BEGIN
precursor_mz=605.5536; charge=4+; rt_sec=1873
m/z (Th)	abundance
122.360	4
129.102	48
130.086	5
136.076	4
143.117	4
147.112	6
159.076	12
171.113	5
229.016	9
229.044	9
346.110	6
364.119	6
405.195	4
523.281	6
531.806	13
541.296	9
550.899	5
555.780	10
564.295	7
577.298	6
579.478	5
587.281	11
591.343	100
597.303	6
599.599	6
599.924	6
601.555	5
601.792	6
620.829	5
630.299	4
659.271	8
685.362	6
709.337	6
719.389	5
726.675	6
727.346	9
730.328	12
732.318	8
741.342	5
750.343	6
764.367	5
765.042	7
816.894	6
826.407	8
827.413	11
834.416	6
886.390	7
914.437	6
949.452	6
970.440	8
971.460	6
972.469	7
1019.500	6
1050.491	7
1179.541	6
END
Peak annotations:
m/z 147.112: y1
m/z 719.389: y6
m/z 834.416: y7
m/z 949.452: y8
m/z 1050.491: y9
m/z 1179.541: y10
m/z 726.675: y20^3+
m/z 764.367: y21^3+
m/z 564.295: b11^2+
m/z 620.829: b12^2+
m/z 685.362: b13^2+
m/z 129.102: y1-18
m/z 130.086: y1-17
m/z 555.780: b11-17^2+
ID: KLAATGREDQGIETDDEKDSLK
Est. probability: 90%
Formula: C99H167N29O41; Monoisotopic mass: 2418.1874 Da; Source protein: Rab GTPase-activating protein 1-like, isoform 10 (RABGAP1L, B7ZAP0); Protein positions: 157-178; Protein's organism: Homo sapiens; Measured neutral mass: 2418.185 Da

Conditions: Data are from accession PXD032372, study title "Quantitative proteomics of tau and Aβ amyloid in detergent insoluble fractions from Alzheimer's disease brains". Sample source (organism): Homo sapiens. Sarkosyl-insoluble pellets from frontal cortex of Alzheimer's disease brains were analysed by quantitative proteomics to measure amyloid-beta and tau peptides and their modifications. All runs are from AD brains; there is no control group. Conditions of this sample: material: frontal cortex; clinical group: Alzheimer's disease. Proteins were digested with Lys-N. Instrument = Orbitrap Eclipse; fragmentation = HCD.